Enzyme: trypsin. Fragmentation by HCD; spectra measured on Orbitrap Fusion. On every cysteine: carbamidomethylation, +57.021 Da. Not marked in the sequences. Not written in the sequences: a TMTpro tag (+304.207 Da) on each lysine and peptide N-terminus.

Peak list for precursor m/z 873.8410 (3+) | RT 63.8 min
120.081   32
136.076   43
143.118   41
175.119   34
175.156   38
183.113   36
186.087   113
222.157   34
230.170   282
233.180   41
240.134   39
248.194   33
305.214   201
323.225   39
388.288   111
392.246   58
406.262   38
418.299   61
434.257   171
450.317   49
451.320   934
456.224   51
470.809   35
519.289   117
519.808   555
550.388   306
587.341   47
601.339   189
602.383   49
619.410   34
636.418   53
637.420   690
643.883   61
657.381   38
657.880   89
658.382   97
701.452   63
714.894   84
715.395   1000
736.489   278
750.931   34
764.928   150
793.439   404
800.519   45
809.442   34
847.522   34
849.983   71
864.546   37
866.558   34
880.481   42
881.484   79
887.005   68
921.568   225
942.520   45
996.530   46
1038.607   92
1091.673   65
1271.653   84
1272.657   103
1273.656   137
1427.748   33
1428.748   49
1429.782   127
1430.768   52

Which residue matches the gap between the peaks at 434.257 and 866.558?
Measured gap 432.301 versus residue mass 432.302: a match to lysine (K) with a TMTpro tag.

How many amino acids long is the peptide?
16 residues.

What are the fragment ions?
451.320 -> y_1 | 550.388 -> y_2 | 637.420 -> y_3 | 736.489 -> y_4 | 864.546 -> y_5 | 921.568 -> y_6 | 1091.673 -> y_8 | 434.257 -> b_1 | 866.558 -> b_2 | 1038.607 -> b_4 | 519.808 -> b_4^2 | 601.339 -> b_5^2 | 657.880 -> b_6^2 | 1429.782 -> b_7 | 715.395 -> b_7^2 | 764.928 -> b_8^2 | 793.439 -> b_9^2 | 849.983 -> b_10^2 | 942.520 -> b_12^2 | 619.410 -> y_3-18 | 847.522 -> y_5-17 | 406.262 -> a_1 | 186.087 -> internal GQ | 136.076 -> immonium Y | 305.214 -> intact tag | 658.382 -> b_6^2 isotope

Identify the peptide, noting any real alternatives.
  EKGDYLDVGIGQVSVK (0.99)

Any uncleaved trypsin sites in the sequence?
Yes, 1; the enzyme did not cut after K2.

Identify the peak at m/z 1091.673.
m/z 1091.673: y_8, the last 8 residues (GIGQVSVK), charge 1+.